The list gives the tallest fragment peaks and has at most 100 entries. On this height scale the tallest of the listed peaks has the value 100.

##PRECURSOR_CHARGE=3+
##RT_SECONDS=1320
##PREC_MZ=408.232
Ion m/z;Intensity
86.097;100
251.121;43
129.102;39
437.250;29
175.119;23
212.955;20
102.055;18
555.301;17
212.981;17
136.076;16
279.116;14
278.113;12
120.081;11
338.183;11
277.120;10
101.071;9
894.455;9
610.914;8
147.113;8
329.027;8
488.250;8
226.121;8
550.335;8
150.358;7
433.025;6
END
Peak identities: y1 +R (175.119), y2 +Y (338.183), y3 +V (437.250), y4 +L (550.335), y9^2 (555.301), immonium L/I (86.097), immonium E (102.055), immonium Y (136.076)
Top candidate: ISKENTLVYR 99%
Modified residues: none | Calculated mass: 1221.6717 Da | Share of listed intensity explained: 48% | Backbone bonds with an ion: 5 of 9 | Neutral mass: 1221.674 Da | Residues the ladder does not order: S2-T6

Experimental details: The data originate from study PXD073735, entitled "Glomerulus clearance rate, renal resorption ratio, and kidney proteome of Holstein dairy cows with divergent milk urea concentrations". Organism of origin: Bos taurus. Sample conditions: strain: German Holstein; material: kidney cortex and medulla; medium: total mixed ration, 15% crude protein. Cleavage enzyme: trypsin. Mass spectrometer: Q Exactive HF.